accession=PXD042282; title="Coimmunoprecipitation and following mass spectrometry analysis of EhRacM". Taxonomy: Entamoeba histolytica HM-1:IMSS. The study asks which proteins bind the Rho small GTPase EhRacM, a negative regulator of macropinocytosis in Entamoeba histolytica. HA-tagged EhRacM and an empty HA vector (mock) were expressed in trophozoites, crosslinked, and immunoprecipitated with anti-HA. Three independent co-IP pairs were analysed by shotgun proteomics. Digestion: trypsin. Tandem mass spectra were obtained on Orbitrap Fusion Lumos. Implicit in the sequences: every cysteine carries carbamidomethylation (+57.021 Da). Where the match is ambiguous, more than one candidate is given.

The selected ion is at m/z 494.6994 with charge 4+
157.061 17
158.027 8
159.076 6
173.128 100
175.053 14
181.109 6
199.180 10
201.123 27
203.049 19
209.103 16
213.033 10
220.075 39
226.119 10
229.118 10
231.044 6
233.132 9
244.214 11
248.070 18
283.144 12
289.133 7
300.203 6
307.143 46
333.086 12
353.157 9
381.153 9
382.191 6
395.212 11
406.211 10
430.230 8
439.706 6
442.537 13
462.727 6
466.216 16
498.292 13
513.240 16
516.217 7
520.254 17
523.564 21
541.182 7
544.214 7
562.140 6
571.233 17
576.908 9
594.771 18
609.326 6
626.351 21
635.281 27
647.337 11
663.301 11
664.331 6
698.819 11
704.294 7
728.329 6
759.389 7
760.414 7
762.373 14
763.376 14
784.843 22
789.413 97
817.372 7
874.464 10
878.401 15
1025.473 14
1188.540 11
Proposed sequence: CSCGDAHYFDKDNVCK
Assignment confidence: confident
Error: +1.3 ppm | Bonds covered: 12 of 15 | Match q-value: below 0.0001 | Protein: EGF-like domain-containing protein (EHI_006980, A0A8U0WPN4) | Neutral mass: 1974.768 Da
Ions assigned:
- 307.14: y2
- 406.21: y3
- 520.25: y4
- 635.28: y5
- 763.38: y6
- 382.19: y6^2
- 878.40: y7
- 439.71: y7^2
- 1025.47: y8
- 513.24: y8^2
- 1188.54: y9
- 594.77: y9^2
- 663.30: y10^2
- 442.54: y10^3
- 698.82: y11^2
- 466.22: y11^3
- 784.84: y13^2
- 523.56: y13^3
- 576.91: y14^3
- 248.07: b2
- 289.13: y2-H2O
- 562.14: b5-H2O
- 220.08: a2
- 333.09: internal CGD
- 381.15: internal GDAH